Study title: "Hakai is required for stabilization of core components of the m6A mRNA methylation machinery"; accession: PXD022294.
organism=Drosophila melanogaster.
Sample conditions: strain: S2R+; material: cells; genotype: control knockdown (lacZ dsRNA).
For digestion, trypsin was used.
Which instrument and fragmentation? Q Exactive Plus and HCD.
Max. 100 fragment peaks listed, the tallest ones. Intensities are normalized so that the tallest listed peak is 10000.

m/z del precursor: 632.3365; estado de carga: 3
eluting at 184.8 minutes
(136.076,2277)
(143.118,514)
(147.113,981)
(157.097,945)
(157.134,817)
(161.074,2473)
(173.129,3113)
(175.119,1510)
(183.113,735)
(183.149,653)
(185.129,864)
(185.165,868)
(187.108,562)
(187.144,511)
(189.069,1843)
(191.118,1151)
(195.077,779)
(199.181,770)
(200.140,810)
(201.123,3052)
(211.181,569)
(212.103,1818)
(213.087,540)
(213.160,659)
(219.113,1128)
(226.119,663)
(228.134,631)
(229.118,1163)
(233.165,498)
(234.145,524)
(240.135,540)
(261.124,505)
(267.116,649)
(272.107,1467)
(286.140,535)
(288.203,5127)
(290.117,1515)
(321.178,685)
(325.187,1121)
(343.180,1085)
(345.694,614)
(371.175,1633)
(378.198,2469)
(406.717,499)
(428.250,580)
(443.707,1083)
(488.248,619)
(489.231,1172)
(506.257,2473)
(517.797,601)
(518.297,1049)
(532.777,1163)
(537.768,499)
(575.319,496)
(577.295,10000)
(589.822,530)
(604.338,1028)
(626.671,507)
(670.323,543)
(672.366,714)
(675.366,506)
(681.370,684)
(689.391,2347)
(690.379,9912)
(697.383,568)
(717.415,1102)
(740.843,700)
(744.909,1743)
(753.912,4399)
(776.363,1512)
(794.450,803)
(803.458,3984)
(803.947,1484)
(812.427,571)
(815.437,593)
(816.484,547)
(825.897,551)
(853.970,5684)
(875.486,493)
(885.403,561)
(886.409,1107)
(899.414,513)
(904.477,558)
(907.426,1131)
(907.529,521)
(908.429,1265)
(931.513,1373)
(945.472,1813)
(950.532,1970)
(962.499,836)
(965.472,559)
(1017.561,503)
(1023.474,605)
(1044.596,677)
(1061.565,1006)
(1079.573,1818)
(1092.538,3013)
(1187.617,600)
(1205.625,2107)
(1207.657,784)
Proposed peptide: GMTVEGLKEFIIAQGSSK
How sure: confident, 99%
Also possible: none
PTMs: none
Molecular formula: C83H139N21O27S
Theoretical neutral mass: 1893.9870 Da
Mass error: +0.4 ppm
Intensity explained: 61%
Bond coverage: 15 of 17
From protein: Bifunctional glutamate/proline--tRNA ligase (GluProRS, P28668)
Taxon: Drosophila melanogaster
Observed mass: 1893.988 Da
Stretches of unproven order: G1-M2, G6-L7
Interpreted peaks: y6 577.30 | y7 690.38 | y16++ 853.97 | y14++ 753.91 | y8 803.46 | internal TV-CO 173.13 | internal TV 201.12 | b10 1092.54 | a2 161.07 | y5 506.26 | y4 378.20 | y13++ 689.39 | b11 1205.63 | y9 950.53 | b2 189.07 | y10 1079.57 | b9 945.47 | y14-H2O++ 744.91 | b4-H2O 371.18 | b3 290.12 | b3-H2O 272.11 | y5-NH3 489.23 | internal VE 229.12 | internal LKEF 518.30 | y11++ 604.34 | y10-H2O 1061.57 | y1 147.11 | internal IA 185.13 | internal IA-CO 157.13 | internal TV-H2O 183.11 | y7-H2O 672.37 | y3 321.18 | y5-H2O 488.25 | y7++ 345.69 | b11-H2O 1187.62 | internal EGLK 428.25 | b7-H2O 670.32 | internal VEG 286.14 | y2 234.15 | b10-H2O++ 537.77